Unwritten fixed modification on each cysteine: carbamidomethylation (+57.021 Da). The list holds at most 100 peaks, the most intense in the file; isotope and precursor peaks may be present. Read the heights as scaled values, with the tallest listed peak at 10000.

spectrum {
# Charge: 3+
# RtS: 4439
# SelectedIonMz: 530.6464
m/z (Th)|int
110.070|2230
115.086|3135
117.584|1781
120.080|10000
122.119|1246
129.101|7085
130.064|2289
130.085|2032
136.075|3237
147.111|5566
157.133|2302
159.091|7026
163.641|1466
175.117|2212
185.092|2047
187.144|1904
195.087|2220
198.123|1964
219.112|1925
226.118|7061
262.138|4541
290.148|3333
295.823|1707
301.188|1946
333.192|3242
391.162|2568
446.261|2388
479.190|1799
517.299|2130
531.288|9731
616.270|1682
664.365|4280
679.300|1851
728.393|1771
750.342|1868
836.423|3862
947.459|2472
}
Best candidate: IKTLPPYLFAAIDK
Match probability: 0.90
Modified residues: none
Intensity explained: 37%
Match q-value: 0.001
Source protein: Aminotransferase (dapL, A0A0K2G7A0)
Protein positions: 12-25
Ions assigned: immonium F at 120.080, y1-H2O at 129.101, y1-NH3 at 130.085, immonium Y at 136.075, y1 at 147.111, y2 at 262.138, FAA internal at 290.148, y4 at 446.261, y5 at 517.299, y6 at 664.365

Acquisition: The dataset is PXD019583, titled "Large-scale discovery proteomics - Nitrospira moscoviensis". The sample under study is from Nitrospira moscoviensis. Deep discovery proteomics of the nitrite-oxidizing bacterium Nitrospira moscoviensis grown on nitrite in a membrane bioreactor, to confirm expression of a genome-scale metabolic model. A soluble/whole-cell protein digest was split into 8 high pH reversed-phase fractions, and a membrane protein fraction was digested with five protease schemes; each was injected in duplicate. Recorded for this sample: run type: fraction series; strain: M-1; genome: NZ_CP011801.1; material: cells; medium: NOB mineral salts medium with nitrite; setting: membrane bioreactor, steady state; extract: soluble protein fraction, high pH reversed-phase fractionated; fraction: high pH fraction 7. Enzymatic digestion was performed using trypsin. Acquisition was done on Q Exactive.